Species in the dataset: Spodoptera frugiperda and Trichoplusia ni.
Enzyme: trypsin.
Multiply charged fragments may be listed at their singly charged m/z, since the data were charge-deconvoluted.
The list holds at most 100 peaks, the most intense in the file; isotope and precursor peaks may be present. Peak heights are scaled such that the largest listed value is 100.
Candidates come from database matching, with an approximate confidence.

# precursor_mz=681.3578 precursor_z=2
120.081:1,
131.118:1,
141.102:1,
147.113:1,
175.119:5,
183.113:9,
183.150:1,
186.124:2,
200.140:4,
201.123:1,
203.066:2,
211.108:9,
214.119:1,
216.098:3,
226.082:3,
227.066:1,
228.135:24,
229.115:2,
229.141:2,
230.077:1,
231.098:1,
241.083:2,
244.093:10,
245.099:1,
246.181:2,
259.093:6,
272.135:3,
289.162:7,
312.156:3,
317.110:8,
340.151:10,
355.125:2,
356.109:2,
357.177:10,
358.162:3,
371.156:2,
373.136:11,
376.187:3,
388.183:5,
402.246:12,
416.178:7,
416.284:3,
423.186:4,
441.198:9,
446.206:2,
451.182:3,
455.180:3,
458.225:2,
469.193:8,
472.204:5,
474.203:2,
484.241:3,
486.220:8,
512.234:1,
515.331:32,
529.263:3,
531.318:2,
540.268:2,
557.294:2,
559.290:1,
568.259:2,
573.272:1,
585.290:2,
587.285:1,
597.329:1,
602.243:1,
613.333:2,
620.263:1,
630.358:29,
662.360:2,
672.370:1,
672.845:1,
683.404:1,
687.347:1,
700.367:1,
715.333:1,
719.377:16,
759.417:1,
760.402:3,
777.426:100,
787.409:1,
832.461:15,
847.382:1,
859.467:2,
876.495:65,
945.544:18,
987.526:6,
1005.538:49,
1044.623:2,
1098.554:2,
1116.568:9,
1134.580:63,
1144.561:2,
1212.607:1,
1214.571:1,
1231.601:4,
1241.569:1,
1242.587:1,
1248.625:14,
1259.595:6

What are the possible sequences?
LNEEVFDIINR - very strong

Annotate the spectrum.
imm. F: 120.08
y1: 175.12
a2: 200.14
b2-NH3: 211.11
internal-NE-CO: 216.10
internal-NE-H2O: 226.08
b2: 228.14
internal-EE-CO: 231.10
internal-EE-H2O: 241.08
internal-NE: 244.09
internal-NE iso1: 245.10
internal-EE: 259.09
y2-NH3: 272.14
y2: 289.16
b3-NH3: 340.15
internal-NEE-H2O: 355.13
b3: 357.18
internal-EEV: 358.16
internal-NEE: 373.14
internal-EVF: 376.19
y3: 402.25
a4: 458.23
b4-NH3: 469.19
internal-NEEV: 472.20
b4: 486.22
y4: 515.33
a5: 557.29
b5-NH3: 568.26
b5: 585.29
y5-NH3: 613.33
y5: 630.36
parent-NH3^2+: 672.85
b6-NH3: 715.33
y6-H2O: 759.42
y6-NH3: 760.40
y6: 777.43
b7: 847.38
y7-NH3: 859.47
y7: 876.50
y8-H2O: 987.53
y8: 1005.54
y9-H2O: 1116.57
y9: 1134.58
y10-NH3: 1231.60
y10: 1248.63

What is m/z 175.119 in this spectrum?
The ion observed at m/z 175.119 is y1. It represents the last residue (R), charge 1+.

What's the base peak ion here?
The peak at m/z 777.426 is y6: the last 6 residues (FDIINR), charge 1+.

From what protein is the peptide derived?
Tubulin gamma chain (LOC118275941, A0A2H1W935, Spodoptera frugiperda), residues 114 to 124; it is shared, with other genes numbering 1.

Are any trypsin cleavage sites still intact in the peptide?
Zero missed sites.